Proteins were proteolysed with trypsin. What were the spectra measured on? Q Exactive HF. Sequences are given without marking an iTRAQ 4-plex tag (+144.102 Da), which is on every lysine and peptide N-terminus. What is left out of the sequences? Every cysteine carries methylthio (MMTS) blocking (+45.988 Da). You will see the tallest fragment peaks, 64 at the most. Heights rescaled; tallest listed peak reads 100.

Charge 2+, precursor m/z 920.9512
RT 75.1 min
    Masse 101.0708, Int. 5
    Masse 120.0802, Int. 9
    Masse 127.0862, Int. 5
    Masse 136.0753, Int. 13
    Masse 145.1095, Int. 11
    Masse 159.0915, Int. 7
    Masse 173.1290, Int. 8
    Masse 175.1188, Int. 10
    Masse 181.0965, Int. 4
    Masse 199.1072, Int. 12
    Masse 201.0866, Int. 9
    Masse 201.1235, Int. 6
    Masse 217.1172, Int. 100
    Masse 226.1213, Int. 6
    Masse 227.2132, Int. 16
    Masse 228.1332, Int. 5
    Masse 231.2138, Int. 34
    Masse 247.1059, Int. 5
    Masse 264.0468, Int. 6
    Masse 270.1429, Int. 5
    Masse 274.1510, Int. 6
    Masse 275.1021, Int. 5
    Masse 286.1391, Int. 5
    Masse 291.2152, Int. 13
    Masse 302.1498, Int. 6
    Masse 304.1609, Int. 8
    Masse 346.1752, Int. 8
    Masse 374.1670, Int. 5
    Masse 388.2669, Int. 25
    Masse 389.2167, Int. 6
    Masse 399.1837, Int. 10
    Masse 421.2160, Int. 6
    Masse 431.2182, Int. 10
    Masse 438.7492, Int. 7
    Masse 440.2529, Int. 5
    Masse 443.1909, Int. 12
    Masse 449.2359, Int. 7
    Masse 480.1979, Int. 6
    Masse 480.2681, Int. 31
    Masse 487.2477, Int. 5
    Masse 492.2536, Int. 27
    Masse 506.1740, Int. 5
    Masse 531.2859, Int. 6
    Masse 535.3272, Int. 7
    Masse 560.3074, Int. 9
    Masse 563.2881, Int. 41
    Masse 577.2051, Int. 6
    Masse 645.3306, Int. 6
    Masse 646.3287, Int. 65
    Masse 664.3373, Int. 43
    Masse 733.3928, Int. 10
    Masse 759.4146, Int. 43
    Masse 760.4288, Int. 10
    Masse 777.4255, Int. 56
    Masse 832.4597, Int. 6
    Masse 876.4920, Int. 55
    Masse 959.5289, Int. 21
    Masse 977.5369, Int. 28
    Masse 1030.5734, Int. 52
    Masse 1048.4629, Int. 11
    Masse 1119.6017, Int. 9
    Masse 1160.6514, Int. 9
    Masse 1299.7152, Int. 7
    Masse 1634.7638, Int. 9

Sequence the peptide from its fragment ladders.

Since the precursor at m/z 920.9512 has charge 2+, its neutral mass is 1839.888 Da.

b series, N-terminal end first, starting from the mass of a proton (1.007):
b1 274.1510: +273.1437 = E with the terminal +144.10
b2 421.2160: +147.0650 = F
b3 492.2536: +71.0376 = A
b4 563.2881: +71.0345 = A
b5 664.3373: +101.0492 = T
b6 777.4255: +113.0882 = L/I
b7 876.4920: +99.0665 = V
b8 977.5369: +101.0449 = T
b10 1119.6017: +142.0648 = a mass that would fit A + A
Mass difference, last b ion to MH+ minus H2O: 703.28 = a gap (residues unknown)

That gives EFAATLVT[gap 142.0648][gap 703.28]; these steps do not settle the rest. Read L as L or I.

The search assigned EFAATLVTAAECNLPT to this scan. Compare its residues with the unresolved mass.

- AA: calculated 142.074, observed 142.0648
- EC[Methylthio]NLPT: calculated 703.267, observed 703.28
The whole peptide comes to 1839.887 Da, against 1839.888 measured.

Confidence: very high, 99%
Labelled peaks:
* 120.0802 = Imm-F
* 145.1095 = cleaved tag
* 173.1290 = internal-VT-CO
* 199.1072 = y_2-H2O
* 201.0866 = internal-AE
* 201.1235 = internal-VT
* 217.1172 = y_2
* 228.1332 = internal-NL
* 264.0468 = internal-CN
* 274.1510 = b_1
* 421.2160 = b_2
* 492.2536 = b_3
* 506.1740 = internal-ECNL
* 563.2881 = b_4
* 646.3287 = b_5-H2O
* 664.3373 = b_5
* 759.4146 = b_6-H2O
* 777.4255 = b_6
* 876.4920 = b_7
* 959.5289 = b_8-H2O
* 977.5369 = b_8
* 1030.5734 = b_9-H2O
* 1119.6017 = b_10